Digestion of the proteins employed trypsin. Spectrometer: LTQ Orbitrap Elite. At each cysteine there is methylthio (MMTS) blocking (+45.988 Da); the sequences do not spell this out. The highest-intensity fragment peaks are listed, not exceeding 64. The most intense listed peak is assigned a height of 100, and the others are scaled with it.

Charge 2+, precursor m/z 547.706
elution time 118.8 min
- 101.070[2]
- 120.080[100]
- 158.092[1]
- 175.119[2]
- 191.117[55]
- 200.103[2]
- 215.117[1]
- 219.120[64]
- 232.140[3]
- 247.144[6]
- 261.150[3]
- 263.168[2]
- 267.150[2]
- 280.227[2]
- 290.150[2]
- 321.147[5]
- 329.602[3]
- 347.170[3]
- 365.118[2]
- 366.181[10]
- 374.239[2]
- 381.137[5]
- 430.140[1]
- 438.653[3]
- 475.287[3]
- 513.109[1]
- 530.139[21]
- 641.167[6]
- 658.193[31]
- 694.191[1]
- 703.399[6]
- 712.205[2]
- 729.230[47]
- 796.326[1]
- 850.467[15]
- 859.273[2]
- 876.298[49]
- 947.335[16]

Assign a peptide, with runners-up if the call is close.
FAFAQCCGR
Posterior probability: 99%

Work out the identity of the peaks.
- 101.070: immonium Q
- 120.080: immonium F
- 158.092: y1-17
- 175.119: y1
- 191.117: a2
- 200.103: int. AQ
- 232.140: y2
- 290.150: int. AFA
- 329.602: y5(2+)
- 347.170: int. FAQ
- 365.118: y6(2+)
- 366.181: b3
- 381.137: y3
- 430.140: y7-17(2+)
- 438.653: y7(2+)
- 513.109: y4-17
- 530.139: y4
- 641.167: y5-17
- 658.193: y5
- 712.205: y6-17
- 729.230: y6
- 859.273: y7-17
- 876.298: y7
- 947.335: y8

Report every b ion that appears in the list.
b3.

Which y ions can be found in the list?
y1, y2, y3, y4, y5, y6, y7 and y8.